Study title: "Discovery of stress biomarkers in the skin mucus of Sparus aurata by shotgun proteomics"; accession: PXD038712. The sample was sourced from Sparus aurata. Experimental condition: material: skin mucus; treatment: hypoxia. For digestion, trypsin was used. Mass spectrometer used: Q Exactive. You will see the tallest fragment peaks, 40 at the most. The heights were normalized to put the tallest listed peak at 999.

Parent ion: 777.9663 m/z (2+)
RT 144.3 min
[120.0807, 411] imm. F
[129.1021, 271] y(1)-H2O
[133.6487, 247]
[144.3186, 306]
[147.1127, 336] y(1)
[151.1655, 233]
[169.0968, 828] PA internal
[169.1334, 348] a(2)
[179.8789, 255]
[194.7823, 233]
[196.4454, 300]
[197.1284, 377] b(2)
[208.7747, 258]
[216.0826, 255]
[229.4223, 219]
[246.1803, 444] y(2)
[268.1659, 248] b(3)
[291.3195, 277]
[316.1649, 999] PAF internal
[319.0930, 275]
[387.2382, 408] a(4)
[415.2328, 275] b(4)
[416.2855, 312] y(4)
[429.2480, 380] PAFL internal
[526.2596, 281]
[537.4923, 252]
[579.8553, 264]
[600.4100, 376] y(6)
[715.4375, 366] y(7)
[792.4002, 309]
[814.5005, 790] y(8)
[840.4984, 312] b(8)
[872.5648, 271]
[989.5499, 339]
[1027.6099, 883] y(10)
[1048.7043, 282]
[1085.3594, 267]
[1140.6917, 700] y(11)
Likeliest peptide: VPAFLNVVDIAGLVK - secure, 99%
PTMs: none
Calculated mass: 1553.9181 Da
Mass error: -0.0 ppm
Share of listed intensity explained: 64%
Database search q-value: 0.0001